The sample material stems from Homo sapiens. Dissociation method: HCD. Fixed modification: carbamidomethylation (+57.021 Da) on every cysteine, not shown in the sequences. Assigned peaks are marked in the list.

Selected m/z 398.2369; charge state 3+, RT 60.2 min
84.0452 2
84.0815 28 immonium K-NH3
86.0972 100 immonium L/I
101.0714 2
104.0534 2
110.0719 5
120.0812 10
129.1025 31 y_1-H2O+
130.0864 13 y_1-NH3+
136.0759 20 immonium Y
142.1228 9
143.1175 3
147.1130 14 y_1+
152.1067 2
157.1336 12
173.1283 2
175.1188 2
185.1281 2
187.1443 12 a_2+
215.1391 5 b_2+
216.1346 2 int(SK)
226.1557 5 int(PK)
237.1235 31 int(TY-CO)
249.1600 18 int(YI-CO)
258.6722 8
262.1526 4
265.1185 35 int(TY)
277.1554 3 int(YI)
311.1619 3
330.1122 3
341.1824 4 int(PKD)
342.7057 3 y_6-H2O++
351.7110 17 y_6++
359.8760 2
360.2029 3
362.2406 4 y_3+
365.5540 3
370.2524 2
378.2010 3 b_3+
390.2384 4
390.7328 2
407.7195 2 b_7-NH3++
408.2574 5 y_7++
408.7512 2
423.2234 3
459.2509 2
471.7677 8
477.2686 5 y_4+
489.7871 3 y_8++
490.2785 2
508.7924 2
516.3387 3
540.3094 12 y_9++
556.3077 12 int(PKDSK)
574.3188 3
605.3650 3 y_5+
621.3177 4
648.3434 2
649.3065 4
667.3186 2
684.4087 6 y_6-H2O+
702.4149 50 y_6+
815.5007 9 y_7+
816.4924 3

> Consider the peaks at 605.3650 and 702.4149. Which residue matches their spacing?
That is a gap of 97.0499, so it matches proline (P) (residue mass 97.0528).

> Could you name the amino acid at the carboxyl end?
K, that is, lysine.

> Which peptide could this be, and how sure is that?
ITYIPKDSKK
Confidence: 99%

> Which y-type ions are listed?
y1, y3, y4, y5, y6, y7, y8 and y9.